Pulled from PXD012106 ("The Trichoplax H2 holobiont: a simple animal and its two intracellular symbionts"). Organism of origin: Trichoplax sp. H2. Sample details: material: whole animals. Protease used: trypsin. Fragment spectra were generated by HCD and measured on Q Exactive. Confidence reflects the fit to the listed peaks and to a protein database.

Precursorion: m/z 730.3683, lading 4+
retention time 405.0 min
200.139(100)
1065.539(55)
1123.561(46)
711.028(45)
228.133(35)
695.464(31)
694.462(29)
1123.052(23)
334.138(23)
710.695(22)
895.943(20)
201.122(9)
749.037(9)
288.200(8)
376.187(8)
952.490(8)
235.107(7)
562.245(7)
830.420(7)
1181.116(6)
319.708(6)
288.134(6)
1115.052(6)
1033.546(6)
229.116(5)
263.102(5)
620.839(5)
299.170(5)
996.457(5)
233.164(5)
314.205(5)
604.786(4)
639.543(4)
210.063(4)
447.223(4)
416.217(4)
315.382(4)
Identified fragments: y(2) = 288.200 | y(6)++ = 416.217 | y(13)++ = 830.420 | y(14)++ = 895.943 | y(15)++ = 952.490 | y(17)++ = 1065.539 | y(17)+++ = 710.695 | y(18)++ = 1123.052 | y(18)+++ = 749.037 | b(2) = 228.133 | b(3) = 299.170 | a(2) = 200.139 | internal-SL = 201.122 | internal-ID = 229.116 | internal-DF-CO = 235.107 | internal-DF = 263.102 | internal-ADF = 334.138 | internal-DFI = 376.187 | internal-IADF = 447.223 | y(17)+++ M+1 = 711.028 | y(18)++ M+1 = 1123.561
Peptide call: NIADFIDPEIMEKLESLEREEELR 0.90
Molecular formula: C126H204N32O45S
Share of listed intensity explained: 77%
Measured neutral mass: 2917.444 Da